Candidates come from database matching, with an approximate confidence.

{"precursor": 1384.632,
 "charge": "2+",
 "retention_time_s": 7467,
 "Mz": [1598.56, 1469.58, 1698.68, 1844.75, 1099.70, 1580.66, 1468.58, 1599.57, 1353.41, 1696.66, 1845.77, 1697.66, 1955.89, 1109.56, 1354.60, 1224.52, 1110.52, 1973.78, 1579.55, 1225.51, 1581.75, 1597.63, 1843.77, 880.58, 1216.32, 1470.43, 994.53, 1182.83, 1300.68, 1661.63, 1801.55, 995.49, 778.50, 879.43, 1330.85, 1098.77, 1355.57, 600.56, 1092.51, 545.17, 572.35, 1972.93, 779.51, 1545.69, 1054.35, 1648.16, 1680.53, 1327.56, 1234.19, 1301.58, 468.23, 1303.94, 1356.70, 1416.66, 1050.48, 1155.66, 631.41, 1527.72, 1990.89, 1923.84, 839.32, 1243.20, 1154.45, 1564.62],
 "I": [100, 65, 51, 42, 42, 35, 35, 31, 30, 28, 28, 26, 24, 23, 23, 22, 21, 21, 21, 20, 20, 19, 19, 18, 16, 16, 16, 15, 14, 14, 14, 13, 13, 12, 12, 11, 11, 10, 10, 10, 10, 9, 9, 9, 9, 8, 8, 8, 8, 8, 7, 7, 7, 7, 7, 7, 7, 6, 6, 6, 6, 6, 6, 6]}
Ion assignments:
1468.58  y12
1696.66  y14
1697.66  y14 M+1
1109.56  y9
1224.52  y10
1973.78  b17-NH3
1579.55  y13-H2O
1225.51  y10 M+1
1597.63  y13
1843.77  y15
994.53  y8
1300.68  b11
778.50  y6
879.43  y7
1092.51  y9-NH3
572.35  b5
1054.35  b9-H2O
1301.58  b11 M+1
1050.48  y17^2
631.41  y5
1527.72  b13-NH3
1990.89  b17
1154.45  b10-NH3
Interpretation: VWTANPQQFVEDEDDDTFSYTVR(+6)
Match confidence: confident, 99%
Could also be: n/a
Modified residues: a heavy SILAC label on R23
Molecular formula: C116[13C]6H172N30O44
Calculated monoisotopic mass: 2767.2345 Da
Explained intensity: 31%
Cleavages seen: 12 of 22
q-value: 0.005
From protein: Importin-9 (IPO9, Q96P70)
Position in protein: 377-399
Measured neutral mass: 2767.249 Da

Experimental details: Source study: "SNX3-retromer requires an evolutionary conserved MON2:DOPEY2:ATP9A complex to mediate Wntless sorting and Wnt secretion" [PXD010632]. Species: Homo sapiens. The study identifies interaction partners of the retromer-associated sorting nexin SNX3 in human cells to understand how SNX3-retromer sorts the Wnt chaperone Wntless. GFP, GFP-SNX3 and GFP-SNX12 expressing RPE-1 cells were SILAC-labelled, immunoisolated with GFP traps, pooled and analysed together in one multiplexed LC-MS/MS dataset. Sample details: strain: RPE-1; material: cell lysate; extract: GFP nanotrap immunoprecipitation; silac channels: GFP (light), GFP-SNX3 (medium), GFP-SNX12 (heavy). Cleaved with trypsin. The peptide ions were fragmented by CID; the mass spectrometer was LTQ Orbitrap Velos. Expect fragment mass errors of up to 0.5 m/z.